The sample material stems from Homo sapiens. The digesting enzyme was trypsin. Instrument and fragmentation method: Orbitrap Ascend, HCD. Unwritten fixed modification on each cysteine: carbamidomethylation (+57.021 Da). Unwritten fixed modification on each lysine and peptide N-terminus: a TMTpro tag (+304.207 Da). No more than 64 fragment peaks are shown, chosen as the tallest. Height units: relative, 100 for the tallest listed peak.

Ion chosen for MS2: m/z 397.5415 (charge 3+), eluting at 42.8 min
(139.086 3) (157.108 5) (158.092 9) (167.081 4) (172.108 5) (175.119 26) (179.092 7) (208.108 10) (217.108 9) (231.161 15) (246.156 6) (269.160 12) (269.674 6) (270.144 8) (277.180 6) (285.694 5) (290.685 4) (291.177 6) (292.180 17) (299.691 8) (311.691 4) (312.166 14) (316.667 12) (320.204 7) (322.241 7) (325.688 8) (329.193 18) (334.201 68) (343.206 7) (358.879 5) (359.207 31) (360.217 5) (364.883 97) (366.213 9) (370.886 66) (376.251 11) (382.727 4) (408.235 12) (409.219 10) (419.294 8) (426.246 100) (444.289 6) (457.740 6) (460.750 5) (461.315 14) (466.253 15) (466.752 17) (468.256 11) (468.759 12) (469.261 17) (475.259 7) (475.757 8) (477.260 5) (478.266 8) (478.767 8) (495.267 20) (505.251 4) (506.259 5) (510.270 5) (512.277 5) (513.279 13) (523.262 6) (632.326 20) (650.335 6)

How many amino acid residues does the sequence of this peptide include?
Its length is 7 residues.

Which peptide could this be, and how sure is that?
RHS(+79.97)PPGR [0.99]

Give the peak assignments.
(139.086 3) [?] (157.108 5) [y1-H2O] (158.092 9) [y1-NH3] (167.081 4) [?] (172.108 5) [?] (175.119 26) [y1] (179.092 7) [?] (208.108 10) [?] (217.108 9) [?] (231.161 15) [b1 2+] (246.156 6) [?] (269.160 12) [?] (269.674 6) [?] (270.144 8) [?] (277.180 6) [?] (285.694 5) [?] (290.685 4) [b2-H2O 2+] (291.177 6) [b2-NH3 2+] (292.180 17) [?] (299.691 8) [b2 2+] (311.691 4) [?] (312.166 14) [y3-NH3] (316.667 12) [y6-H3PO4 2+] (320.204 7) [?] (322.241 7) [?] (325.688 8) [?] (329.193 18) [y3] (334.201 68) [b3-H3PO4 2+] (343.206 7) [?] (358.879 5) [?] (359.207 31) [?] (360.217 5) [?] (364.883 97) [precursor-H3PO4 3+] (366.213 9) [?] (370.886 66) [?] (376.251 11) [?] (382.727 4) [b4-H3PO4 2+] (408.235 12) [y4-H2O] (409.219 10) [y4-NH3] (419.294 8) [?] (426.246 100) [y4] (444.289 6) [?] (457.740 6) [?] (460.750 5) [?] (461.315 14) [b1] (466.253 15) [?] (466.752 17) [?] (468.256 11) [?] (468.759 12) [?] (469.261 17) [?] (475.259 7) [?] (475.757 8) [?] (477.260 5) [?] (478.266 8) [?] (478.767 8) [?] (495.267 20) [y5-H3PO4] (505.251 4) [?] (506.259 5) [?] (510.270 5) [?] (512.277 5) [?] (513.279 13) [?] (523.262 6) [?] (632.326 20) [y6-H3PO4] (650.335 6) [?]

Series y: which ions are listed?
y1, y3 and y4.